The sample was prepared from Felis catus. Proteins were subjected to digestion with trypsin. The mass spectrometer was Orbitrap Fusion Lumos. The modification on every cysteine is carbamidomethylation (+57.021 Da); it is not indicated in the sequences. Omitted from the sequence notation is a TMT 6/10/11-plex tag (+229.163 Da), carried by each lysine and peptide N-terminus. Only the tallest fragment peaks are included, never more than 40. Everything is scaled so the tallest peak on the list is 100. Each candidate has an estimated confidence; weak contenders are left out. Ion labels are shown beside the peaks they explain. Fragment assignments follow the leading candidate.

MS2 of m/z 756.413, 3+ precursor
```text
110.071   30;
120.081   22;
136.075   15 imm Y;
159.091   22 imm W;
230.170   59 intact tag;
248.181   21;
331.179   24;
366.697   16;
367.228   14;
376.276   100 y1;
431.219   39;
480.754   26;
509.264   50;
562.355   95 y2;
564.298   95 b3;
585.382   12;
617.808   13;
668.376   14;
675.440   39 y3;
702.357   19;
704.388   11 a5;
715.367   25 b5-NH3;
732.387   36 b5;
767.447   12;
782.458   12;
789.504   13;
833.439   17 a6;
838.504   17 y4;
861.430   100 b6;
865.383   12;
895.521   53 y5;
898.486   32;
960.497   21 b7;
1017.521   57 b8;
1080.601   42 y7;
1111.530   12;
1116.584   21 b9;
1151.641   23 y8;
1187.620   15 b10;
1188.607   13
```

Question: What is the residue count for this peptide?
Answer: Its length is 17 residues.

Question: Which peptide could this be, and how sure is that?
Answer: GYNPAEVGVAGQGYLWK 0.99

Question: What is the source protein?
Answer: Translation initiation factor eIF2B subunit epsilon (EIF2B5, A0ABI7ZZH3), residues 482 to 498.

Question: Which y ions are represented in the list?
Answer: y1, y2, y3, y4, y5, y7 and y8.

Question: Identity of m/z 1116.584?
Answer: What appears at m/z 1116.584 is b9, namely the first 9 residues (GYNPAEVGV), charge 1+.